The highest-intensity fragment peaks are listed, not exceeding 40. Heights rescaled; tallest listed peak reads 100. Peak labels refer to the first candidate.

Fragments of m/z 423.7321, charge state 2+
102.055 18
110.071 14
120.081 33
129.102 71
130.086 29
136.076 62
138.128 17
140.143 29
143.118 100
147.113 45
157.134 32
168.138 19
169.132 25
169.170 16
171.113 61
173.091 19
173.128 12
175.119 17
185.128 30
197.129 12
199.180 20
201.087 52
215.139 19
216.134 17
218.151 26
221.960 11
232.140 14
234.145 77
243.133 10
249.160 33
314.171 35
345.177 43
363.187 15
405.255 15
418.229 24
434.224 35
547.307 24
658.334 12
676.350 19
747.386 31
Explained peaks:
m/z 147.113: y1
m/z 234.145: y2
m/z 363.187: y3
m/z 434.224: y4
m/z 547.307: y5
m/z 676.350: y6
m/z 747.386: y7
m/z 171.113: b2
m/z 129.102: y1-H2O
m/z 130.086: y1-NH3
m/z 216.134: y2-H2O
m/z 345.177: y3-H2O
m/z 658.334: y6-H2O
m/z 143.118: a2
m/z 157.134: LA-CO internal
m/z 173.091: AE-CO internal
m/z 185.128: LA internal
m/z 201.087: AE internal
m/z 215.139: EL-CO internal
m/z 243.133: EL internal
m/z 314.171: AEL internal
m/z 102.055: immonium E
Possible peptides:
1. VAELAESK (prob. 99%)
Chemical formula: C36H63N9O14
Theoretical neutral mass: 845.4494 Da
Error: +0.2 ppm
Intensity explained: 66%
Neutral mass: 845.450 Da

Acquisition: Digestion protease: trypsin. The instrument in this experiment was Q Exactive; ions were fragmented by HCD.